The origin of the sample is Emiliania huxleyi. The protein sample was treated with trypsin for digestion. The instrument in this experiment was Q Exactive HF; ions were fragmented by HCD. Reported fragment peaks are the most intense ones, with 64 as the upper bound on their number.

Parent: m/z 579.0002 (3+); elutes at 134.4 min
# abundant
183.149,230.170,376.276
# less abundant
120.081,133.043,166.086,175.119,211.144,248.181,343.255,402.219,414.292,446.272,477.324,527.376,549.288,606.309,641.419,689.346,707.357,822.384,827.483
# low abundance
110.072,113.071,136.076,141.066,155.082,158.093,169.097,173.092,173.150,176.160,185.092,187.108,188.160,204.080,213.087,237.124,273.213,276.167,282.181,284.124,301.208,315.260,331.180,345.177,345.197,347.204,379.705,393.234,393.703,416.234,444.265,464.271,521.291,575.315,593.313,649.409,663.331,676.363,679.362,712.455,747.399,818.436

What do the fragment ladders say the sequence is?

Given a precursor m/z of 579.0002 and a charge of 3+, the neutral mass equals 1733.979 Da.

y-ion ladder, read starting at the C-terminus, from H2O plus a proton (19.018):
y1 376.276: +357.258 = K(+229.16)
y2 477.324: +101.048 = T
y4 649.409: +172.085 = a gap that fits A + T (order open)
From the last y ion to the intact peptide (MH+): 1085.58 = a stretch that the mass alone does not identify

b series, N-terminal residue first, counted from a proton (1.007):
b1 343.255: +342.248 = L/I with the terminal +229.16
b2 414.292: +71.037 = A
b3 527.376: +113.084 = L/I
b4 641.419: +114.043 = N
b5 712.455: +71.036 = A
b6 827.483: +115.028 = D

From b 827.483, y 649.409 and the neutral mass: 259.10 = a gap that fits C(+57.02) + V, or M + Q (order open)

Putting the steps together: (tmt)-LALNAD{259.10}{172.085}TK(tmt). This is not a full sequence. I and L are not distinguished.

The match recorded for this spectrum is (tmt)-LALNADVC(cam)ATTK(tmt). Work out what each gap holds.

VC(cam) accounts for the 259.10 gap (calc. 259.099).
AT accounts for the 172.085 gap (calc. 172.085).
Peptide mass: 1733.975 Da (calculated).

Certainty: 0.99
Peaks accounted for: 376.276 is y1+ +K(tmt) | 477.324 is y2+ +T | 649.409 is y4+ +AT | 343.255 is b1+ +(tmt)-L | 414.292 is b2+ +A | 527.376 is b3+ +L | 641.419 is b4+ +N | 712.455 is b5+ +A | 827.483 is b6+ +D | 315.260 is a1+ | 133.043 is imm C(cam) | 230.170 is whole tag